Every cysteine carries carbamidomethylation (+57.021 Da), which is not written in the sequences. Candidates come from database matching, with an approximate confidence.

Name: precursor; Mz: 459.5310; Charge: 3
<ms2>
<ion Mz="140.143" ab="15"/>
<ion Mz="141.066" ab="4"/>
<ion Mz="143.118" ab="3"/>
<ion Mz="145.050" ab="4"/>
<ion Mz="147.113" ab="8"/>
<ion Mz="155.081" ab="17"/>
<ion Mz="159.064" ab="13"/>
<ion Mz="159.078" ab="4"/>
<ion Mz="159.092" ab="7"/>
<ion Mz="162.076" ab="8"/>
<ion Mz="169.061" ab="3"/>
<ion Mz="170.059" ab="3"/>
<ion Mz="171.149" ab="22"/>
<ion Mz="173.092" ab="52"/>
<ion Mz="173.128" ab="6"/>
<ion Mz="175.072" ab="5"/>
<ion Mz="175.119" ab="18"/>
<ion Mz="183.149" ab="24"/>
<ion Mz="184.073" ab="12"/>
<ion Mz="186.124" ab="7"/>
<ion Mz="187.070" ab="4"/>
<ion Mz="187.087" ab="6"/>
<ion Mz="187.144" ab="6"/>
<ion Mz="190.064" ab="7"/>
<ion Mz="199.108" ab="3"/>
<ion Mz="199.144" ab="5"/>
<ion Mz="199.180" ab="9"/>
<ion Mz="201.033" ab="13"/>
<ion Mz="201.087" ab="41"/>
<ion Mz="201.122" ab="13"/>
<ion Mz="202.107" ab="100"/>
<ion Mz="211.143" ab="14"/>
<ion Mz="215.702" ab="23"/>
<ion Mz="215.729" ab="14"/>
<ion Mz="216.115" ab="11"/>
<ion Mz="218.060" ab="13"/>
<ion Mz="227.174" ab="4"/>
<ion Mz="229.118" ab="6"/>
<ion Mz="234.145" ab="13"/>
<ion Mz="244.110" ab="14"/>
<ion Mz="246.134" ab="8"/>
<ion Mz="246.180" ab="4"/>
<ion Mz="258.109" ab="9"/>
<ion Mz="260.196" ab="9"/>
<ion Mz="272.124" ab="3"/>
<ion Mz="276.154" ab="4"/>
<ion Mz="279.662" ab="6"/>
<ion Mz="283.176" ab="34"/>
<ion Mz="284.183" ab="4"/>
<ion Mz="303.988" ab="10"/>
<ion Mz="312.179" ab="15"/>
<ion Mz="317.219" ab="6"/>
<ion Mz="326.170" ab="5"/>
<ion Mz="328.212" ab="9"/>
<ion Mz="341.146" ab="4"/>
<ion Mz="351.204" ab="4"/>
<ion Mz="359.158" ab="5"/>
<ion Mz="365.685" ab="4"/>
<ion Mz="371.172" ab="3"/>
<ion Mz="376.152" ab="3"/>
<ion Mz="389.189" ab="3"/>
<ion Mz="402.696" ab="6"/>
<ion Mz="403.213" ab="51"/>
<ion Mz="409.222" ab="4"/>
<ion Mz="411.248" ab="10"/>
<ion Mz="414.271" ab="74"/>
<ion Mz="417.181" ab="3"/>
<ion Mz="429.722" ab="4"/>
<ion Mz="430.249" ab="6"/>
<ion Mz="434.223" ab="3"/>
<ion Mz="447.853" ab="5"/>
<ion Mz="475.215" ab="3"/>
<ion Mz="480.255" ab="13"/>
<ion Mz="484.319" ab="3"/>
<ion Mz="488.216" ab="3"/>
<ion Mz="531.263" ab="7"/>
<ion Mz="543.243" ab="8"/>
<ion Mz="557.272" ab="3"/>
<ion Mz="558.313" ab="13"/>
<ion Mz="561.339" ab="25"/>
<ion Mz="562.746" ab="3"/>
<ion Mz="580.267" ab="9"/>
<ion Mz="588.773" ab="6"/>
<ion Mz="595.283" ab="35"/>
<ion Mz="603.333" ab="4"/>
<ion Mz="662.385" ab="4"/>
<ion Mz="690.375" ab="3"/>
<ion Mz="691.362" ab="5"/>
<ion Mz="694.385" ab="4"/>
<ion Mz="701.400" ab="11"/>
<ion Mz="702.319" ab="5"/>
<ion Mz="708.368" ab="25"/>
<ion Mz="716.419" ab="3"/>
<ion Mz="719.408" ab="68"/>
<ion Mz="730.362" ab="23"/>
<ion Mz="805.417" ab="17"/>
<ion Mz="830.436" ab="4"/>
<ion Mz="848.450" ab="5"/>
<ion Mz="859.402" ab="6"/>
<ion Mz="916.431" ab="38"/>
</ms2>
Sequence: GCGWGEGDFVHR
How sure: 0.90
PTMs: only the fixed ones
Formula: C59H81N19O18S
Precursor error: -1.2 ppm
Share of listed intensity explained: 14%
Bonds covered: 8 of 11
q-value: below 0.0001
Source protein: EPM2A interacting protein 1 (EPM2AIP1, A0AAA9T2N9)
What each peak is: immonium W (159.092), y1 (175.119), a2 (190.064), b2 (218.060), y4(2+) (279.662), y2 (312.179), y6(2+) (365.685), y3 (411.248), y9-NH3(2+) (543.243), y4 (558.313), y10(2+) (580.267), y6 (730.362), y7 (859.402), y8 (916.431)

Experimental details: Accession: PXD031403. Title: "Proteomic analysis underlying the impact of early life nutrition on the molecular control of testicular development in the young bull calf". Species: Bos taurus. Experimental condition: material: testes parenchyma. Cleaved with trypsin. Spectra from Q Exactive, fragmentation method HCD.